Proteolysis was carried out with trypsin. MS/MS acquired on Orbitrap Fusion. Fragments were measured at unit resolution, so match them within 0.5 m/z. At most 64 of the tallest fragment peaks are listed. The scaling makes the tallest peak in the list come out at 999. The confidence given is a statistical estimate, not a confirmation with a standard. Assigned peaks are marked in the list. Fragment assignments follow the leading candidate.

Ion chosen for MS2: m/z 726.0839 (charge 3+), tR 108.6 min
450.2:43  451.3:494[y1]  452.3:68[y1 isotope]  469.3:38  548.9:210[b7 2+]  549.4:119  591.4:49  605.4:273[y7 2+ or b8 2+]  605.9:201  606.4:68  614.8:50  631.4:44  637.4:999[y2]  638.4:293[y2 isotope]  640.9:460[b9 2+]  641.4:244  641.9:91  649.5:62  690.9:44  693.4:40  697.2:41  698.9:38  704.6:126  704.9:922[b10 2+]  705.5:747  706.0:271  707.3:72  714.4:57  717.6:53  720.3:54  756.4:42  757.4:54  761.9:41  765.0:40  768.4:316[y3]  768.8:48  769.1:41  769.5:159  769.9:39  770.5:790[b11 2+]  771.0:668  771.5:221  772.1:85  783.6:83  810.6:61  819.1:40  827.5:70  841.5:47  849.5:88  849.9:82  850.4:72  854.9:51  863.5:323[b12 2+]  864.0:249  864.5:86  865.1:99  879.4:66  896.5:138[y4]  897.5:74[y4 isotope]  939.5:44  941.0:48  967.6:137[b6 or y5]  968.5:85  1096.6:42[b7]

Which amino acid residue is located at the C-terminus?
K = lysine.

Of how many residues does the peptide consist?
Residue count: 13.

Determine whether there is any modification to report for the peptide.
Yes, namely a TMTpro tag on the N-terminus and a TMTpro tag on K13.

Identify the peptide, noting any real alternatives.
(tmtpro)-LIVHAEELAQMWK(tmtpro) (confidence 0.99)